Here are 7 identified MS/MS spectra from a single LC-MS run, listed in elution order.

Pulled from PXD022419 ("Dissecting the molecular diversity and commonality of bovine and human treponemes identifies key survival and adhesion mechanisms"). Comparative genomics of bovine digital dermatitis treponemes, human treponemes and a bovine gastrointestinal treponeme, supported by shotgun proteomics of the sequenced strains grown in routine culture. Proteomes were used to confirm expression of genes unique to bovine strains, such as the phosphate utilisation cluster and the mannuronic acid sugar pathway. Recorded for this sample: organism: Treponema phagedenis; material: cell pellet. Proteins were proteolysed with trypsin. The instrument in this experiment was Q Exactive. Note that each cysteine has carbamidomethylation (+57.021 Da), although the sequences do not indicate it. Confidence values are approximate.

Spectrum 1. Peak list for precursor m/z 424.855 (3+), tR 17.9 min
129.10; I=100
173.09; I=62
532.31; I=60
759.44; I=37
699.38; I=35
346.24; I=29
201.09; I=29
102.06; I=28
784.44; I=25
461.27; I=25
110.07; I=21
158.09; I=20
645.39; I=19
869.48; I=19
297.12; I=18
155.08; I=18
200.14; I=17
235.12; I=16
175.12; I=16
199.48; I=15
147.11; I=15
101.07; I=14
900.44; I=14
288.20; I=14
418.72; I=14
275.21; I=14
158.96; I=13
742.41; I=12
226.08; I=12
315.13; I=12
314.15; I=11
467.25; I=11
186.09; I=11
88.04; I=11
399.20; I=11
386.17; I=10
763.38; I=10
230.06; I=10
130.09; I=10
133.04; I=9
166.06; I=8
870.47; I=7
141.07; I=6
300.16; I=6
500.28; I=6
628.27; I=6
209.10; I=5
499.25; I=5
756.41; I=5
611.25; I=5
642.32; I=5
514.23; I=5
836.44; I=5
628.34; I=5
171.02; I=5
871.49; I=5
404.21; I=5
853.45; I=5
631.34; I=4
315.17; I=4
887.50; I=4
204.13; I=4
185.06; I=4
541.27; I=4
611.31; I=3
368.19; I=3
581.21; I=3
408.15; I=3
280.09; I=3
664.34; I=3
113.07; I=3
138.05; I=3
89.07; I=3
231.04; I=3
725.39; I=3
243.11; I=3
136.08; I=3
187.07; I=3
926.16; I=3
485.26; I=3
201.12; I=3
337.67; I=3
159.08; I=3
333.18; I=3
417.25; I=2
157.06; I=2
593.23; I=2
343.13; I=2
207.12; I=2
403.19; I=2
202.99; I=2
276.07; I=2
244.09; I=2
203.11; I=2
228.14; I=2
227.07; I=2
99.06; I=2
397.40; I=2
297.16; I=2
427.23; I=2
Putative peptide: CDPHAQM(ox)EIR
Confidence in the match: high
Peaks accounted for: y6-64 699.38, E immonium 102.06, H immonium 110.07, y1-17 158.09, y1 175.12, Q immonium 101.07, y7 900.44, y2 288.20, y8-64^2 467.25, D immonium 88.04, y6 763.38, a1 133.04, y4-64 500.28, y8^2 499.25, y7-64 836.44, y5-64 628.34, b5 581.21, y5-18^2 337.67, y3 417.25, b2 276.07
Apparently also in the isolation window: AENAQNLADAKK/3 at m/z 424.89, with y1 147.11, b2 201.09, y2 275.21, b3 315.13, y3 346.24, b4 386.17, y4 461.27, b5 514.23, y5 532.31, b6 628.27, y6 645.39, y7 759.44, y8 887.50

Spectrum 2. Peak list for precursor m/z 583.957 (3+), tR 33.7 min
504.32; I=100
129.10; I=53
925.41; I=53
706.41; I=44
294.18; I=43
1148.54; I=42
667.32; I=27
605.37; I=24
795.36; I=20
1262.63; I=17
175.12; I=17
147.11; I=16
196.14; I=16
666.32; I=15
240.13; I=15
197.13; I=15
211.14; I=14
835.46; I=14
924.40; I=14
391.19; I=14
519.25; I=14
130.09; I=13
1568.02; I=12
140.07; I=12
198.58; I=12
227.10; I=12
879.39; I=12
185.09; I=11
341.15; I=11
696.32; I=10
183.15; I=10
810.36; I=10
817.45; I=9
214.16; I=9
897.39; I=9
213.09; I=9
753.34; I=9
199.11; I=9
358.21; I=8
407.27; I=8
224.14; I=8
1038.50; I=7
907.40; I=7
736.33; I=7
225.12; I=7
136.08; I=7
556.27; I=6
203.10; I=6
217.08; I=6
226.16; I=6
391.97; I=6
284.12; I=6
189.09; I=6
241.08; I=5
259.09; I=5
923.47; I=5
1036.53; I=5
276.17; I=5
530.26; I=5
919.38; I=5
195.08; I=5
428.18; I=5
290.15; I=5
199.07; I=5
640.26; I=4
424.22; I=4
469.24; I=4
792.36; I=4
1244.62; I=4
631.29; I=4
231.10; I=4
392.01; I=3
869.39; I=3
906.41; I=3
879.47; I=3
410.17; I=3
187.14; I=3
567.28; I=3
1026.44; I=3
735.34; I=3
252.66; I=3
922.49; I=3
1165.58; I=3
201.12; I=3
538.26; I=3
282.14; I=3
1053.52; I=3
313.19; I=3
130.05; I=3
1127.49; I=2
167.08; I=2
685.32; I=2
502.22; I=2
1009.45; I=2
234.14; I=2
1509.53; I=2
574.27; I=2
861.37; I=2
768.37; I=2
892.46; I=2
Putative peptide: ETEKPEGGSETTPLFK
Confidence in the match: very high
Peaks accounted for: y4 504.32, y1-18 129.10, y6 706.41, y2 294.18, y11-17 1148.54, y5 605.37, y12 1262.63, y1 147.11, int(PL) 211.14, y7 835.46, y1-17 130.09, int(PE) 227.10, int(PEGG) 341.15, b6-18 696.32, int(PL-28) 183.15, b8-18 810.36, y7-18 817.45, b9-18 897.39, b2-18 213.09, b7-18 753.34, int(TP) 199.11, int(PLF) 358.21, y3 407.27, a2 203.10, int(SE) 217.08, int(KP) 226.16, int(PEG) 284.12, int(SE-28) 189.09, y10 1036.53, y2-18 276.17, int(PEGGS) 428.18, int(SE-18) 199.07, y12-18 1244.62, b2 231.10, b5-18 567.28, b10-18 1026.44, y4^2 252.66, y8 922.49, y11 1165.58, b11-18 1127.49
Apparently also in the isolation window: QLEEFQTDR/2 at m/z 583.28, with y1 175.12, y2 290.15, y3 391.19, y4 519.25, y5 666.32, y6 795.36

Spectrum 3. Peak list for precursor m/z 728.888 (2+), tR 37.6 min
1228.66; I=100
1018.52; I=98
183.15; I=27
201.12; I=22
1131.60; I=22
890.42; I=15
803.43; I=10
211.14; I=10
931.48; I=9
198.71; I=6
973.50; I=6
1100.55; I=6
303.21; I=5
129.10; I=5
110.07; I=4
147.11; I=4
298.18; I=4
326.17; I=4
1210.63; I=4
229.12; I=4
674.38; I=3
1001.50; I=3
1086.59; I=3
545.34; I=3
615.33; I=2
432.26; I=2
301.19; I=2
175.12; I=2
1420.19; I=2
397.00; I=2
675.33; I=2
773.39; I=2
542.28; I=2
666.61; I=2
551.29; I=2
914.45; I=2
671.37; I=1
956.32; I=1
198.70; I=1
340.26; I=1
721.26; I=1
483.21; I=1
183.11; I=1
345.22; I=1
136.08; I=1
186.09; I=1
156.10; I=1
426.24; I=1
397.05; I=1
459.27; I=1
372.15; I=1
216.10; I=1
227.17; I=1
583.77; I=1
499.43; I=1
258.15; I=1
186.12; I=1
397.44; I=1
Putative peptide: DIPISQEEIERK
Confidence in the match: very high
Peaks accounted for: y10 1228.66, y8 1018.52, int(IP-28) 183.15, a2 201.12, y9 1131.60, y6 803.43, int(IP) 211.14, y7 931.48, y2 303.21, y1-18 129.10, y1 147.11, a3 298.18, b3 326.17, b2 229.12, y5 674.38, y8-17 1001.50, y4 545.34, y3 432.26, y7-17 914.45, y11^2 671.37, int(PISQ) 426.24, int(SQ) 216.10

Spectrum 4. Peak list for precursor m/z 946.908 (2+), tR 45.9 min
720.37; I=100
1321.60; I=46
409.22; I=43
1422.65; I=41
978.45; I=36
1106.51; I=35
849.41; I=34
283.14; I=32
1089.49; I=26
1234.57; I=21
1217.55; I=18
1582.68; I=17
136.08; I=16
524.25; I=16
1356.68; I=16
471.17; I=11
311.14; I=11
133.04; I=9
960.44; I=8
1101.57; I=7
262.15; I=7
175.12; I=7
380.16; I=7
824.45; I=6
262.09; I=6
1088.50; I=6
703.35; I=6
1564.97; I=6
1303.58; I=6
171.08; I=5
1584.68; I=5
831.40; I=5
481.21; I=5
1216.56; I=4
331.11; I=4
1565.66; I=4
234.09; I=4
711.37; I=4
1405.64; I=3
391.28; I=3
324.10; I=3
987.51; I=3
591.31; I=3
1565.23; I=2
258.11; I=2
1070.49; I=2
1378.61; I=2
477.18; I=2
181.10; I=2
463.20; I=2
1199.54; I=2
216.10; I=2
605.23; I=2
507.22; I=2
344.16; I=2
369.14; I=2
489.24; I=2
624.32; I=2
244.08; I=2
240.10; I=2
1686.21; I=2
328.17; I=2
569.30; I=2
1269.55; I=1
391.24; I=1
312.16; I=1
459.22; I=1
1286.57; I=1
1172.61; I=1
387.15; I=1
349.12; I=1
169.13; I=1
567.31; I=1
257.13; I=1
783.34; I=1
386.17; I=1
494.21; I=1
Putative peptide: FYCTSQQEEPVDFSR
Confidence in the match: very high
Peaks accounted for: y6 720.37, y11 1321.60, y3 409.22, y12 1422.65, y8 978.45, y9 1106.51, y7 849.41, a2 283.14, y9-17 1089.49, y10 1234.57, y10-17 1217.55, y13 1582.68, Y immonium 136.08, y4 524.25, b3 471.17, b2 311.14, y8-18 960.44, y2 262.15, y1 175.12, int(CT) 262.09, y9-18 1088.50, y6-17 703.35, y11-18 1303.58, y7-18 831.40, y10-18 1216.56, int(CTS-18) 331.11, y13-17 1565.66, int(CT-28) 234.09, y12-17 1405.64, int(YC) 324.10, int(QE) 258.11, int(CTSQ) 477.18, int(SQ) 216.10, y4-17 507.22, int(SQQ) 344.16, int(QEE-18) 369.14, int(CT-18) 244.08, int(QE-18) 240.10, int(PVD) 312.16, int(PVDF) 459.22, int(QEE) 387.15, int(CTS) 349.12, int(QQ) 257.13, int(QQE) 386.17

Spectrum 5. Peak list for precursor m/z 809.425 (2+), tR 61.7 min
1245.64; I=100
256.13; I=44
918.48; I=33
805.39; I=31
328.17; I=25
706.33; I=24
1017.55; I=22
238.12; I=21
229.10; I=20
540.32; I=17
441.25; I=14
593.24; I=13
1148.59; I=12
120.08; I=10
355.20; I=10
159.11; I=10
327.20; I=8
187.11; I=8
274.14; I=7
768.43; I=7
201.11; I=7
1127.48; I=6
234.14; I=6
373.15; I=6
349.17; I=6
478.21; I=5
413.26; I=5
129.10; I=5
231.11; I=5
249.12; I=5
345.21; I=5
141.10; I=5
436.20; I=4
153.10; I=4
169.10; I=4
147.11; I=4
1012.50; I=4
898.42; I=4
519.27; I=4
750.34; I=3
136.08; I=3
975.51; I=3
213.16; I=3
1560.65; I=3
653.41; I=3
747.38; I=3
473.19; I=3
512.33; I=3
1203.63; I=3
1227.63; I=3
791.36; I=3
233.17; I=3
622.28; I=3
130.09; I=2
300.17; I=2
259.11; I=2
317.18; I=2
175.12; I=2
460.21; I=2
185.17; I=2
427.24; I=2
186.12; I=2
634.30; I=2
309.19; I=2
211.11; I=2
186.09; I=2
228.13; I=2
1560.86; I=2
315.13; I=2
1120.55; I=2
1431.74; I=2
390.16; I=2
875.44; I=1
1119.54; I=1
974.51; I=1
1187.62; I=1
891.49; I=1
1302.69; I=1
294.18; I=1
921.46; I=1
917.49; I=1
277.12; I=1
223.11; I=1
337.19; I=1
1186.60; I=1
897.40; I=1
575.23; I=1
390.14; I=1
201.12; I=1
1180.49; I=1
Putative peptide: VSSVPMVIVLDEDSK
Confidence in the match: very high
Peaks accounted for: y11 1245.64, b3-18 256.13, y8 918.48, y7 805.39, int(VPM) 328.17, y6 706.33, y9 1017.55, int(PM) 229.10, int(PMVIV) 540.32, int(PMVI) 441.25, y5 593.24, y10 1148.59, b4-18 355.20, a2 159.11, b2 187.11, b3 274.14, int(PM-28) 201.11, y2 234.14, y3 349.17, y4 478.21, y1-18 129.10, b2-18 169.10, y1 147.11, int(VI) 213.16, int(PMVIVL) 653.41, int(LDED) 473.19, y11-18 1227.63, y1-17 130.09, y4-18 460.21, int(VI-28) 185.17, int(VPMV) 427.24, y13 1431.74, y5-18 575.23

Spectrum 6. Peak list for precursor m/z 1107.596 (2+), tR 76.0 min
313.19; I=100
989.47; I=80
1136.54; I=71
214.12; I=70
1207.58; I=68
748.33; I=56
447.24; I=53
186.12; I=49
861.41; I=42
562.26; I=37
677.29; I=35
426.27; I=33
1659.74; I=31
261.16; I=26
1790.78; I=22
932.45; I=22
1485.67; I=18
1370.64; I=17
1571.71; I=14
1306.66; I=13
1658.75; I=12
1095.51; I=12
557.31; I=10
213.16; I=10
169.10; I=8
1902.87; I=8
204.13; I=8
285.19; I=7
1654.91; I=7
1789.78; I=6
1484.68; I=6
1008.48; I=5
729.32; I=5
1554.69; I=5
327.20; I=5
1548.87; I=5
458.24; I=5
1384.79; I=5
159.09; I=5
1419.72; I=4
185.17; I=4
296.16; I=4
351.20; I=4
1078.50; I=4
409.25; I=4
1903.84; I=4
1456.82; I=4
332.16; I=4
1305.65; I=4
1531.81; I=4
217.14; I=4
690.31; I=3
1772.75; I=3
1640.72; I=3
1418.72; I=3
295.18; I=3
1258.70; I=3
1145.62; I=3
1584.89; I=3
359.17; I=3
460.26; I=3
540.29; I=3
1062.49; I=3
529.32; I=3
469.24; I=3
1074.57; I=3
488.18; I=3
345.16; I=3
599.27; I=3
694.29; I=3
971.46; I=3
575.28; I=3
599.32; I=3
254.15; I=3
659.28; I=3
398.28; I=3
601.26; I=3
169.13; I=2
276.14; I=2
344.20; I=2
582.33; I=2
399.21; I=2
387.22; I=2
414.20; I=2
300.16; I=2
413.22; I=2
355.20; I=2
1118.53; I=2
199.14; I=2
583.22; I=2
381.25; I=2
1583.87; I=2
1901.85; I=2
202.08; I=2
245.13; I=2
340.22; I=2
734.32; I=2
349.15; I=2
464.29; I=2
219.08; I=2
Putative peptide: AVENVALVLPIPTGWEYTNK
Confidence in the match: high
Peaks accounted for: y2 261.16, y9 1095.51, W immonium 159.09, y12+i 1419.72, y11 1305.65, y12 1418.72, b4 414.20, b3 300.16
Apparently also in the isolation window: NVVLMSSNYAFGALADDWGGK/2 at m/z 1108.03, with y2 204.13, b2 214.12, b3 313.19, b4 426.27, y4 447.24, b5 557.31, y5 562.26, y6 677.29, y7 748.33, y8 861.41, y9 932.45, y10 989.47, b9 1008.48, y11 1136.54, y12 1207.58, y13 1370.64, y14 1484.68, y15 1571.71, y16 1658.75, y17 1789.78, y18 1902.87

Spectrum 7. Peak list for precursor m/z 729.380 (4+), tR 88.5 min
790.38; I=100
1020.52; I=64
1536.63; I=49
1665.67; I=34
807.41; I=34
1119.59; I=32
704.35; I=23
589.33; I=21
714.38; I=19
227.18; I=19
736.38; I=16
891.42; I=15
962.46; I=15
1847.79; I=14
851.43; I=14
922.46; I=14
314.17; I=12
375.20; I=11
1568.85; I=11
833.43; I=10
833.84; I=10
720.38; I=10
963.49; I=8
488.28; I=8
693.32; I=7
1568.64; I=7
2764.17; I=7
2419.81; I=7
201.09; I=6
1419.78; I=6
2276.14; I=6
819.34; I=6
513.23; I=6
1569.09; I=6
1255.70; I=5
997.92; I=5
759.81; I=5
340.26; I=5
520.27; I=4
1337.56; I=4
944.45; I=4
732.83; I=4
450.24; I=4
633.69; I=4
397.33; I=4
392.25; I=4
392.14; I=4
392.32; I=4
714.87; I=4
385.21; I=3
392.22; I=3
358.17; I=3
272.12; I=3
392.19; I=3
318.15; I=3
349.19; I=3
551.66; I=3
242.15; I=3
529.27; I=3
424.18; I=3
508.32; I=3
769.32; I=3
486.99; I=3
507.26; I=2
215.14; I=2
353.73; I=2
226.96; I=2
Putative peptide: AIEITSAATAEGLQLVAEALATPGGETAMK
Confidence in the match: high
Peaks accounted for: y8 790.38, y21-17^2 1020.52, y9 891.42, y10 962.46, b3 314.17, b16 1568.85, y7 693.32, int(PGGETA) 513.23, y10-18 944.45, y4 450.24, int(AEAL) 385.21, int(AEA) 272.12, y3 349.19, y11-18^2 529.27